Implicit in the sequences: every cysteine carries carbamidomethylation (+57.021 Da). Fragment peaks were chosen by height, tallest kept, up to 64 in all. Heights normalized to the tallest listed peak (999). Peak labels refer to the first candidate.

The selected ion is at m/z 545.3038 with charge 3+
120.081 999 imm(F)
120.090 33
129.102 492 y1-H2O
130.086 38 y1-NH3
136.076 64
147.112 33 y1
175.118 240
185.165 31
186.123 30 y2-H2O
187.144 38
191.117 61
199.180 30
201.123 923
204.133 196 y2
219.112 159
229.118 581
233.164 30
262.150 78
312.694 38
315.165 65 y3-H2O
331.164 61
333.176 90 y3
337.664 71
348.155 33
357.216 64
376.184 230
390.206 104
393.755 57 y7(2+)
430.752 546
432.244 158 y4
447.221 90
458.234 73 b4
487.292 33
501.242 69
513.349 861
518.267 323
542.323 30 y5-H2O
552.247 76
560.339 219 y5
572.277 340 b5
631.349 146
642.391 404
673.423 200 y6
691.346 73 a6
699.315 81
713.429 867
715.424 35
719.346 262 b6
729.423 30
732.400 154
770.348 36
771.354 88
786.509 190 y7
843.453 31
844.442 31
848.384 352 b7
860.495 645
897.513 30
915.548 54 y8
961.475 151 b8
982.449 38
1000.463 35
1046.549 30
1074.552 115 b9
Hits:
- SRDVNFELIKVEGK	99%
Chemical formula: C72H120N20O23
Monoisotopic mass: 1632.8835 Da
Cleavages seen: 10 of 13
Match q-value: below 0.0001
Organism: Nasonia vitripennis
Observed mass: 1632.890 Da
Likely co-fragmented peptide: KYEMFAQTLQQSR/3 at m/z 543.94, with 175.118 y1, 262.150 y2, 390.206 y3, 518.267 y4, 552.247 b4, 631.349 y5, 699.315 b5, 732.400 y6, 770.348 b6

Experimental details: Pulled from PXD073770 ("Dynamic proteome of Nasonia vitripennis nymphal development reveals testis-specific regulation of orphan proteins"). Sample species: Nasonia vitripennis. Cleaved with trypsin. MS/MS acquired on Q Exactive HF.